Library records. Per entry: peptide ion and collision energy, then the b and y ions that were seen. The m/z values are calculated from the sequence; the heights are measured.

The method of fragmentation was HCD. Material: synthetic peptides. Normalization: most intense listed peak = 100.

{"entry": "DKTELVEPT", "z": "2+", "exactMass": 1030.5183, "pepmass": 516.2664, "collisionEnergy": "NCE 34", "moz": [120.066, 217.118, 244.129, 345.177, 346.161, 686.372, 788.404, 815.415], "int": [54, 100, 9, 4, 11, 10, 3, 12], "label": ["y1", "y2", "b2", "b3", "y3", "b6", "y7", "b7"]}

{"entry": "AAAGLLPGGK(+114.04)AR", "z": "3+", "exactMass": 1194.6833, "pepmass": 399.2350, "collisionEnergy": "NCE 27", "moz": [143.081, 175.119, 214.119, 246.156, 271.140, 350.198, 384.224, 406.741, 488.294, 497.308, 545.315, 602.337, 699.390, 812.474], "int": [21, 2, 2, 2, 5, 100, 9, 8, 1, 2, 7, 27, 92, 4], "label": ["b2", "y1", "b3", "y2", "b4", "y6 2+", "b5", "y7 2+", "y3", "b6", "y4", "y5", "y6", "y7"]}

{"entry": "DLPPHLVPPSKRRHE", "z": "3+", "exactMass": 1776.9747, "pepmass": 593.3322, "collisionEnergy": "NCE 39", "moz": [148.060, 229.118, 285.119, 326.171, 441.220, 455.254, 503.781, 553.315, 609.857, 678.386, 726.913, 775.439, 909.501, 1006.554, 1105.623], "int": [58, 14, 12, 6, 7, 4, 66, 63, 100, 52, 72, 13, 5, 21, 3], "label": ["y1", "b2", "y2", "b3", "y3", "y7 2+", "y8 2+", "y9 2+", "y10 2+", "y11 2+", "y12 2+", "y13 2+", "y7", "y8", "y9"]}

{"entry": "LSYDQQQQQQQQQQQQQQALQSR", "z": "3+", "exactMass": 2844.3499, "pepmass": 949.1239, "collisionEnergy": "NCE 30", "moz": [175.119, 201.123, 262.151, 390.210, 479.214, 503.294, 574.331, 607.272, 702.389, 735.331, 799.903, 830.448, 863.389, 863.933, 958.506, 991.448, 1086.565, 1119.506, 1214.624, 1247.565, 1342.682, 1375.624, 1470.741], "int": [29, 8, 100, 100, 24, 85, 100, 31, 95, 46, 8, 83, 48, 8, 78, 37, 72, 30, 62, 16, 25, 9, 19], "label": ["y1", "b2", "y2", "y3", "b4", "y4", "y5", "b5", "y6", "b6", "y13 2+", "y7", "b7", "y14 2+", "y8", "b8", "y9", "b9", "y10", "b10", "y11", "b11", "y12"]}

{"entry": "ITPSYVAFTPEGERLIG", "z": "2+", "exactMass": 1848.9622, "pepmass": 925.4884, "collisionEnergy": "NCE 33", "moz": [215.139, 458.309, 562.287, 587.351, 644.373, 661.356, 732.393, 773.415, 818.422, 870.468, 971.516, 1118.584, 1189.621, 1288.690, 1451.753, 1538.785, 1548.769, 1635.838], "int": [13, 10, 2, 1, 23, 1, 2, 3, 6, 92, 50, 68, 100, 43, 13, 11, 1, 18], "label": ["b2", "y4", "b5", "y5", "y6", "b6", "b7", "y7", "y15 2+", "y8", "y9", "y10", "y11", "y12", "y13", "y14", "b14", "y15"]}

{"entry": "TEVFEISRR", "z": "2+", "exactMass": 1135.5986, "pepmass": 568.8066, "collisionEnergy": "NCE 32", "moz": [175.119, 231.098, 266.172, 330.166, 404.227, 418.252, 453.761, 518.283, 531.336, 660.379, 807.447, 906.516, 962.494], "int": [79, 100, 9, 27, 16, 6, 86, 22, 13, 17, 14, 8, 23], "label": ["y1", "b2", "y4 2+", "b3", "y6 2+", "y3", "y7 2+", "y8 2+", "y4", "y5", "y6", "y7", "b8"]}

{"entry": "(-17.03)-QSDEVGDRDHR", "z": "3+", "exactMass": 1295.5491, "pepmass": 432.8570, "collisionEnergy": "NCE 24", "moz": [175.119, 199.071, 292.157, 312.178, 314.098, 349.670, 378.181, 427.715, 443.141, 492.236, 542.209, 549.750], "int": [3, 5, 5, 22, 8, 4, 100, 51, 19, 15, 2, 13], "label": ["y1", "b2", "y4 2+", "y2", "b3", "y5 2+", "y6 2+", "y7 2+", "b4", "y8 2+", "b5", "y9 2+"]}

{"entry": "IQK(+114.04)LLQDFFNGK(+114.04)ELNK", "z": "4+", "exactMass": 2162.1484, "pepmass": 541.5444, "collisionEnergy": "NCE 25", "moz": [147.113, 242.150, 242.648, 261.156, 299.190, 355.732, 373.214, 374.240, 401.725, 404.212, 419.761, 458.746, 477.274, 484.288, 503.282, 522.935, 532.280, 550.809, 554.298, 560.630, 597.372, 605.814, 624.343, 635.007, 641.343, 663.328, 673.022, 681.364, 684.029, 710.456, 727.357, 745.420, 783.899, 802.442, 838.515, 840.441, 895.465, 916.485, 953.541, 1063.553, 1210.621, 1325.648], "int": [15, 58, 4, 34, 20, 42, 7, 20, 16, 2, 23, 16, 12, 21, 41, 13, 47, 6, 3, 2, 57, 39, 5, 3, 60, 100, 13, 5, 44, 22, 70, 9, 21, 33, 3, 8, 4, 32, 5, 13, 4, 2], "label": ["y1", "b2", "b3 2+", "y2", "b4 2+", "b5 2+", "y5 2+", "y3", "y6 2+", "y9 3+", "b6 2+", "y7 2+", "b7 2+", "b3", "y4", "y12 3+", "y8 2+", "b8 2+", "b12 3+", "y13 3+", "b4", "y9 2+", "b9 2+", "b14 3+", "y14 3+", "y10 2+", "b15 3+", "b10 2+", "y15 3+", "b5", "y11 2+", "y5", "y12 2+", "y6", "b6", "y13 2+", "b13 2+", "y7", "b7", "y8", "y9", "y10"]}

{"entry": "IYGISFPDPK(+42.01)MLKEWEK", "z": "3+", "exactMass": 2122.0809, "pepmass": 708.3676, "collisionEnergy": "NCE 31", "moz": [147.113, 277.155, 334.176, 462.235, 591.277, 615.831, 673.345, 719.372, 721.871, 795.405, 832.456, 838.921, 895.463, 923.974, 924.474, 963.497, 1230.655, 1345.682, 1442.735], "int": [17, 25, 40, 5, 3, 95, 8, 9, 100, 21, 10, 30, 3, 24, 11, 12, 41, 4, 43], "label": ["y1", "b2", "b3", "y3", "y4", "y9 2+", "y10 2+", "y5", "y11 2+", "y12 2+", "y6", "y13 2+", "y14 2+", "y15 2+", "b15 2+", "y7", "y9", "y10", "y11"]}

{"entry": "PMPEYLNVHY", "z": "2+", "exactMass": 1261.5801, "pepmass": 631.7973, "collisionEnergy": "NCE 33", "moz": [182.081, 229.101, 319.140, 418.208, 455.196, 517.751, 532.251, 583.271, 645.336, 731.343, 808.399, 845.386, 937.441, 944.455, 1034.494, 1165.535], "int": [5, 56, 75, 16, 2, 100, 27, 8, 25, 1, 53, 2, 26, 2, 97, 4], "label": ["y1", "b2", "y2", "y3", "b4", "y8 2+", "y4", "y9 2+", "y5", "b6", "y6", "b7", "y7", "b8", "y8", "y9"]}

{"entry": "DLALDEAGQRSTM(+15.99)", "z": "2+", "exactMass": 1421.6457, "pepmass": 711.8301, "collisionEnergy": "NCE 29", "moz": [166.053, 229.118, 300.155, 413.239, 510.234, 562.256, 597.775, 638.293, 657.309, 695.314, 766.351, 895.394, 1010.421, 1069.527, 1123.505, 1194.542, 1257.607], "int": [18, 62, 100, 7, 12, 5, 4, 7, 4, 52, 43, 32, 78, 5, 30, 17, 5], "label": ["y1", "b2", "b3", "b4", "y4", "y10 2+", "y11 2+", "y5", "b6", "y6", "y7", "y8", "y9", "b10", "y10", "y11", "b12"]}

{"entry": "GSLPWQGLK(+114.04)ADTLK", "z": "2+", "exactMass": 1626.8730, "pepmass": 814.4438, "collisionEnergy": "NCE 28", "moz": [147.113, 258.145, 260.197, 355.198, 361.245, 476.271, 541.277, 547.309, 637.349, 669.336, 685.875, 742.417, 785.933, 789.446, 902.531, 959.552, 1081.579, 1087.611, 1273.690, 1370.743], "int": [2, 2, 2, 2, 3, 3, 1, 4, 3, 2, 100, 9, 1, 6, 4, 22, 1, 12, 5, 13], "label": ["y1", "b3", "y2", "b4", "y3", "y4", "b5", "y5", "y10 2+", "b6", "y11 2+", "y12 2+", "y13 2+", "y6", "y7", "y8", "b9", "y9", "y10", "y11"]}

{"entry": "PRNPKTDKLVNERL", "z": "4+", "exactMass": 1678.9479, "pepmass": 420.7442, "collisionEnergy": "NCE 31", "moz": [132.102, 254.161, 288.203, 297.180, 313.179, 315.682, 347.703, 350.873, 368.204, 383.896, 405.217, 417.246, 436.272, 438.258, 465.257, 469.264, 493.785, 525.806, 528.306, 531.289, 544.309, 593.352, 630.357, 632.362, 743.441, 809.426], "int": [18, 15, 8, 31, 4, 7, 4, 20, 39, 13, 12, 20, 6, 12, 3, 57, 6, 34, 4, 100, 29, 7, 59, 4, 15, 4], "label": ["y1", "b2", "y2", "b5 2+", "b8 3+", "y5 2+", "b6 2+", "b9 3+", "b3", "b10 3+", "b7 2+", "y3", "y7 2+", "y11 3+", "b4", "b8 2+", "y8 2+", "b9 2+", "y13 3+", "y4", "y9 2+", "b5", "y5", "b11 2+", "y6", "b7"]}

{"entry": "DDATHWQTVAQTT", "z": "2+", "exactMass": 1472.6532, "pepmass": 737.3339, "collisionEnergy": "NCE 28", "moz": [120.066, 221.113, 231.061, 302.098, 349.172, 420.209, 427.675, 478.199, 527.733, 540.205, 563.252, 620.325, 627.281, 677.805, 726.284, 854.343, 934.463, 955.390, 1054.459, 1071.522, 1125.496, 1253.555], "int": [23, 100, 5, 5, 21, 11, 2, 20, 19, 25, 24, 4, 7, 47, 34, 50, 3, 54, 75, 1, 78, 35], "label": ["y1", "y2", "b2", "b3", "y3", "y4", "b7 2+", "b8 2+", "b9 2+", "b5", "b10 2+", "y6", "b11 2+", "b12 2+", "b6", "b7", "y8", "b8", "b9", "y9", "b10", "b11"]}